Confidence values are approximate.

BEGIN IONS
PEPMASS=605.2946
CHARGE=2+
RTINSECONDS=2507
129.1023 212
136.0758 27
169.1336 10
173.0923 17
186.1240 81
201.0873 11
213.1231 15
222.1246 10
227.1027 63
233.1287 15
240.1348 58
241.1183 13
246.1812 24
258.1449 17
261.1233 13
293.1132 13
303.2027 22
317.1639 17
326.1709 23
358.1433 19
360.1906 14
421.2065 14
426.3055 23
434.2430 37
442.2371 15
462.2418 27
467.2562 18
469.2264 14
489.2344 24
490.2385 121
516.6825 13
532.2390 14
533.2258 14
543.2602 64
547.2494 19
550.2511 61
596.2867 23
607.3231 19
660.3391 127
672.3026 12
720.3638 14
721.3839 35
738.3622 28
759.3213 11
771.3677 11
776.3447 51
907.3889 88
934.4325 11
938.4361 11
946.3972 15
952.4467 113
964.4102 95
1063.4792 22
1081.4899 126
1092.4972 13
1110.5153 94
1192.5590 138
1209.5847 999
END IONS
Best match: KEYEPEMGKV
Certainty: 99%
Not ruled out: none found
Elemental formula: C53H84N12O18S; Calculated mass: 1208.5747 Da; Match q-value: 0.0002; Order not shown by the fragments: P5-E6
Annotation:
* 246.1812 = y(2)
* 303.2027 = y(3)
* 434.2430 = y(4)
* 660.3391 = y(6)
* 952.4467 = y(8)
* 1081.4899 = y(9)
* 258.1449 = b(2)
* 421.2065 = b(3)
* 550.2511 = b(4)
* 776.3447 = b(6)
* 907.3889 = b(7)
* 964.4102 = b(8)
* 1092.4972 = b(9)
* 771.3677 = y(7)-H2O
* 934.4325 = y(8)-H2O
* 1063.4792 = y(9)-H2O
* 240.1348 = b(2)-H2O
* 241.1183 = b(2)-NH3
* 532.2390 = b(4)-H2O
* 533.2258 = b(4)-NH3
* 759.3213 = b(6)-NH3
* 946.3972 = b(8)-H2O
* 596.2867 = precursor-H2O++
* 1209.5847 = precursor
* 317.1639 = internal-MGK
* 358.1433 = internal-PEM
* 543.2602 = internal-PEMGK
* 136.0758 = imm(Y)

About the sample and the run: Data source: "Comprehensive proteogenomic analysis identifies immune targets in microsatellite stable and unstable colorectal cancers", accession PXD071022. organism=Homo sapiens. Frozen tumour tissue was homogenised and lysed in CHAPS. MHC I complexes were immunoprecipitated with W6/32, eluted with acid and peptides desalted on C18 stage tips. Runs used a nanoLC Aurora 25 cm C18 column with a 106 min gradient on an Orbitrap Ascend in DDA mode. Sample details: material: primary tumor tissue (large intestine); clinical group: mucinous adenocarcinoma; extract: HLA class I peptides (W6/32 immunoprecipitation). A protease was not used on the sample before the peptides were measured. Acquisition was done on Orbitrap Ascend.